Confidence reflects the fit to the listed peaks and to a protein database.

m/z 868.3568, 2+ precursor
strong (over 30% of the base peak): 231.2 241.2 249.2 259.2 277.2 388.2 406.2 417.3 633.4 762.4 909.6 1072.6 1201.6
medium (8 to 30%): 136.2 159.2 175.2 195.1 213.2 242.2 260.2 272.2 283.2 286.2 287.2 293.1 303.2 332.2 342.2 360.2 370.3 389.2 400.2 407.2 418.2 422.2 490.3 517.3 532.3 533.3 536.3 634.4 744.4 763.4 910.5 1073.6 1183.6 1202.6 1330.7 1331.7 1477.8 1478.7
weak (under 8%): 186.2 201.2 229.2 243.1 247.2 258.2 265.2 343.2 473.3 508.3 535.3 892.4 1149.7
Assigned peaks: 136.2: imm Y, 175.2: y1+, 231.2: a2+, 241.2: b2-H2O+, 259.2: b2+, 286.2: y2-NH3+, 303.2: y2+, 388.2: b3-H2O+, 389.2: b3-H2O+ isotope, 400.2: y3-NH3+, 406.2: b3+, 407.2: b3+ isotope, 417.3: y3+, 418.2: y3+ isotope, 517.3: b4-H2O+, 532.3: y4+, 535.3: b4+, 633.4: y5+, 634.4: y5+ isotope, 744.4: y6-H2O+, 762.4: y6+, 763.4: y6+ isotope, 892.4: y7-NH3+, 909.6: y7+, 910.5: y7+ isotope, 1072.6: y8+, 1073.6: y8+ isotope, 1183.6: y9-H2O+, 1201.6: y9+, 1202.6: y9+ isotope, 1330.7: y10+, 1331.7: y10+ isotope, 1477.8: y11+, 1478.7: y11+ isotope
Peptide call: EEFEEYFETDNQR
Conf.: 99%
Other candidates: none found
Mods: none
Formula: C75H102N18O30
Theoretical neutral mass: 1734.7009 Da
Intensity explained: 72%
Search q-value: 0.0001
Measured neutral mass: 1734.699 Da
Order not shown by the fragments: none

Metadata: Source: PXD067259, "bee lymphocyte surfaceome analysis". The material is from Apis mellifera. The proteins had been digested by trypsin. Measured on Orbitrap Exploris 240 (HCD). Fragments were measured at unit resolution, so match them within 0.5 m/z.